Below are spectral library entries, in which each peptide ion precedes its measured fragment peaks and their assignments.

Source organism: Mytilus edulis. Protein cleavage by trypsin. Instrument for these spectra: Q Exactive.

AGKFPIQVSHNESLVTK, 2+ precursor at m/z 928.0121
```
129.102 ... 62 "y1-H2O"
130.086 ... 5 "y1-NH3"
147.113 ... 12 "y1"
175.119 ... 6
186.123 ... 6 "int. GK"
217.136 ... 11
226.082 ... 13
243.109 ... 20
248.160 ... 20 "y2"
257.160 ... 25 "b3"
291.165 ... 10
330.140 ... 6
339.201 ... 17 "int. PIQ"
347.228 ... 12 "y3"
376.232 ... 13 "a4"
386.217 ... 23 "b4-H2O"
404.228 ... 75 "b4"
440.287 ... 11
451.264 ... 6
461.250 ... 10
479.261 ... 27
504.284 ... 15
592.344 ... 11
612.818 ... 6 "y11-NH3++"
614.366 ... 11 "b6"
698.348 ... 12 "b13++"
726.396 ... 30 "y13++"
750.340 ... 16
754.893 ... 11 "b14++"
767.365 ... 11
790.425 ... 11 "y7"
799.925 ... 11 "y14++"
863.431 ... 15
877.429 ... 12
895.420 ... 10
905.448 ... 13
909.463 ... 5
918.442 ... 6
918.967 ... 12
966.414 ... 15
1014.519 ... 39 "y9"
1052.510 ... 5
1063.498 ... 10
1094.477 ... 5
1105.561 ... 14
1113.583 ... 21 "y10"
1134.538 ... 13
1204.620 ... 20
1224.611 ... 9 "y11-NH3"
1241.528 ... 32
1243.569 ... 10
1245.571 ... 13
1262.593 ... 11
1263.588 ... 12
1354.727 ... 16 "y12"
1375.667 ... 5
1376.683 ... 6
1433.764 ... 12 "y13-H2O"
1451.784 ... 100 "y13"
1524.695 ... 19
1525.687 ... 30
1607.865 ... 5 "b15"
1611.744 ... 5
1612.726 ... 13
```
Estimated confidence: 99%

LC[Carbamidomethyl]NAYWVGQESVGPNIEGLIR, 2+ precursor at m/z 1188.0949
```
175.118 ... 7 "y1"
257.095 ... 2
274.121 ... 15 "b2"
274.431 ... 2
275.079 ... 4 "int. C[Carbamidomethyl]N"
283.101 ... 3
288.202 ... 2 "y2"
297.155 ... 2
302.100 ... 2
304.386 ... 2
331.141 ... 2
346.116 ... 18 "int. C[Carbamidomethyl]NA"
349.149 ... 4 "int. NAY"
350.147 ... 4 "int. YW"
388.162 ... 8 "b3"
431.202 ... 2 "a4"
458.306 ... 22 "y4"
459.201 ... 18 "b4"
464.158 ... 7
500.204 ... 2
509.180 ... 3 "int. C[Carbamidomethyl]NAY"
576.274 ... 2
577.241 ... 8
583.229 ... 2
587.347 ... 8 "y5"
594.264 ... 3 "a5"
600.254 ... 2
605.240 ... 3 "b5-NH3"
622.258 ... 9 "b5"
645.281 ... 2
763.329 ... 2
764.330 ... 3
775.070 ... 2
777.285 ... 3
780.339 ... 3
791.312 ... 8 "b6-NH3"
794.310 ... 3
808.341 ... 10 "b6"
814.479 ... 3 "y7"
890.371 ... 3
907.407 ... 9 "b7"
911.527 ... 18 "y8"
951.520 ... 4 "y9-NH3"
968.547 ... 59 "y9"
1067.621 ... 13 "y10"
1134.252 ... 3
1135.017 ... 2
1154.640 ... 28 "y11"
1283.679 ... 23 "y12"
1395.708 ... 4
1411.770 ... 13
1412.752 ... 8
1413.717 ... 2
1450.739 ... 4
1451.737 ... 9 "y14-NH3"
1468.768 ... 100 "y14"
1491.153 ... 3
1567.837 ... 44 "y15"
1568.844 ... 53 "y15 13C"
1753.918 ... 36 "y16"
1754.914 ... 56 "y16 13C"
1916.944 ... 10
1917.976 ... 15
2355.747 ... 3
```
Estimated confidence: 99%

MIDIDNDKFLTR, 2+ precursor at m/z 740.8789
```
102.055 ... 3
104.053 ... 25 "imm. M"
110.071 ... 20
120.081 ... 24 "imm. F"
129.102 ... 38
130.086 ... 8
136.075 ... 45
147.112 ... 11
159.091 ... 3
169.133 ... 3
172.115 ... 36
174.087 ... 6
175.119 ... 21 "y1"
183.112 ... 3
183.148 ... 3
185.165 ... 10
187.144 ... 13 "int. LT-CO"
197.128 ... 3 "int. LT-H2O"
201.123 ... 28 "int. ID-CO"
202.082 ... 7
211.144 ... 6
212.102 ... 8
213.160 ... 5
215.139 ... 13 "int. LT"
217.136 ... 100 "a2"
229.118 ... 16 "int. ID"
233.165 ... 3
244.092 ... 3
245.132 ... 21 "b2"
252.108 ... 7
267.150 ... 3
276.164 ... 12 "y2"
344.147 ... 3 "int. DID"
360.158 ... 38 "b3"
365.143 ... 7
389.248 ... 8 "y3"
422.213 ... 3
447.245 ... 6 "y7++"
455.212 ... 8
457.276 ... 19
504.758 ... 11 "y8++"
536.318 ... 21 "y4"
561.299 ... 15 "y9++"
618.811 ... 21 "y10++"
664.412 ... 43 "y5"
675.352 ... 5 "y11++"
675.853 ... 6 "y11++ 13C"
779.440 ... 11 "y6"
848.381 ... 3
876.446 ... 6
882.409 ... 3
893.483 ... 34 "y7"
929.448 ... 3
990.497 ... 6 "y8-H2O"
991.528 ... 20
1008.509 ... 64 "y8"
1092.593 ... 12
1108.479 ... 7
1121.589 ... 23 "y9"
1219.582 ... 12 "y10-NH3"
1236.620 ... 65 "y10"
1282.623 ... 3
1292.694 ... 3
1349.691 ... 5 "y11"
```
Estimated confidence: 99%

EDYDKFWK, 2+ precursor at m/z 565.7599
```
84.045 ... 33 "imm. E-H2O"
84.081 ... 73 "imm. K-NH3"
86.096 ... 57
101.071 ... 13
102.055 ... 21 "a1"
110.071 ... 8
120.080 ... 65 "imm. F"
129.102 ... 84 "y1-H2O"
130.065 ... 7
130.086 ... 46 "y1-NH3"
136.075 ... 100 "imm. Y"
141.102 ... 4
147.112 ... 48 "y1"
155.081 ... 9
158.092 ... 4
159.091 ... 34 "imm. W"
166.085 ... 8
175.085 ... 4
175.118 ... 20
181.060 ... 17
186.086 ... 7
199.070 ... 21
199.180 ... 15
217.081 ... 12 "a2"
217.132 ... 20
226.117 ... 18
227.066 ... 18 "b2-H2O"
244.129 ... 13
245.076 ... 10 "b2"
245.127 ... 9
251.100 ... 13
270.158 ... 4
279.095 ... 11
283.139 ... 28
288.169 ... 8
288.201 ... 88
306.158 ... 7
333.190 ... 28 "y2"
334.153 ... 10
389.179 ... 6
391.197 ... 7 "int. DKF"
407.190 ... 7 "int. YDK"
443.723 ... 10 "y6++"
474.264 ... 7
480.259 ... 24 "y3"
484.242 ... 4
492.267 ... 26
501.237 ... 4 "y7++"
554.261 ... 13 "int. YDKF"
556.752 ... 20 "p-H2O++"
588.307 ... 22
608.351 ... 18 "y4"
696.329 ... 8
701.390 ... 33
723.377 ... 20 "y5"
726.319 ... 7
762.305 ... 13
780.315 ... 24 "b6-H2O"
798.328 ... 4 "b6"
829.451 ... 15
869.440 ... 9
886.467 ... 70
903.448 ... 6
983.524 ... 16
```
Estimated confidence: 99%

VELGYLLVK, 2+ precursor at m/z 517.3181
```
72.081 ... 100 "imm. V"
74.060 ... 3
84.045 ... 9 "imm. E-H2O"
84.081 ... 10 "imm. K-NH3"
86.097 ... 72 "imm. L/I"
88.039 ... 3
101.071 ... 6
102.055 ... 18 "imm. E"
104.053 ... 3
110.071 ... 6
120.080 ... 23
129.102 ... 12 "y1-H2O"
130.086 ... 8 "y1-NH3"
136.075 ... 21 "imm. Y"
143.117 ... 5 "int. LG-CO"
147.112 ... 15 "y1"
169.133 ... 6
171.112 ... 3 "int. LG"
175.118 ... 7
183.112 ... 7
187.143 ... 3
193.097 ... 5 "int. GY-CO"
197.128 ... 6
201.123 ... 81 "a2"
215.138 ... 8 "int. EL-CO"
221.091 ... 8 "int. GY"
221.125 ... 2
225.122 ... 2 "int. EL-H2O"
227.174 ... 5 "int. LL"
228.133 ... 3
229.117 ... 51 "b2"
243.133 ... 4 "int. EL"
246.180 ... 14 "y2"
249.159 ... 2 "int. YL-CO"
277.153 ... 4 "int. YL"
289.154 ... 3
334.175 ... 41 "int. LGY"
359.264 ... 14 "y3"
390.204 ... 8
402.235 ... 5
419.262 ... 9
433.243 ... 4
445.203 ... 4
447.259 ... 24 "int. LGYL"
463.219 ... 3 "int. ELGY"
472.346 ... 8 "y4"
501.238 ... 3
501.306 ... 3
515.321 ... 3
524.277 ... 3
532.346 ... 7
546.326 ... 8
558.289 ... 3
560.344 ... 8
576.299 ... 3
615.353 ... 3
635.412 ... 6 "y5"
639.304 ... 3
659.407 ... 3
665.337 ... 5
692.431 ... 25 "y6"
805.517 ... 35 "y7"
895.393 ... 3
934.559 ... 12 "y8"
```
Estimated confidence: 99%

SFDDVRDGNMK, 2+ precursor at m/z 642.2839
```
101.071 ... 18
102.055 ... 12
104.052 ... 22 "imm. M"
110.071 ... 34
120.080 ... 57 "imm. F"
128.107 ... 12
129.102 ... 100 "y1-H2O"
130.086 ... 48 "y1-NH3"
136.075 ... 30
147.112 ... 60 "y1"
159.090 ... 6
162.090 ... 5
169.133 ... 5
171.113 ... 5
173.128 ... 25
175.118 ... 11
183.111 ... 16
186.122 ... 7
201.123 ... 23
204.133 ... 38
207.112 ... 96 "a2"
217.082 ... 5
228.133 ... 14
229.116 ... 6
234.143 ... 5
235.107 ... 15 "b2"
278.151 ... 6 "y2"
284.158 ... 5
286.139 ... 13
303.201 ... 17
352.687 ... 14
391.240 ... 5
396.207 ... 7
396.705 ... 12
401.698 ... 7 "y7-NH3++"
410.205 ... 27 "y7++"
449.217 ... 12 "y4"
467.724 ... 13 "y8++"
542.265 ... 5
587.315 ... 5
657.288 ... 5
700.352 ... 7
720.333 ... 11 "b6"
780.468 ... 6
781.469 ... 15
801.388 ... 5 "y7-H2O"
802.386 ... 5 "y7-NH3"
819.407 ... 30 "y7"
822.382 ... 5
835.360 ... 6 "b7"
866.466 ... 5
867.468 ... 13
896.484 ... 6
897.474 ... 5
932.465 ... 6
934.442 ... 14 "y8"
1006.420 ... 46 "b9"
1007.402 ... 21
1022.483 ... 7
1023.499 ... 5
1032.438 ... 15 "y9-NH3"
1049.459 ... 26 "y9"
1109.454 ... 21
1110.475 ... 6
```
Estimated confidence: 90%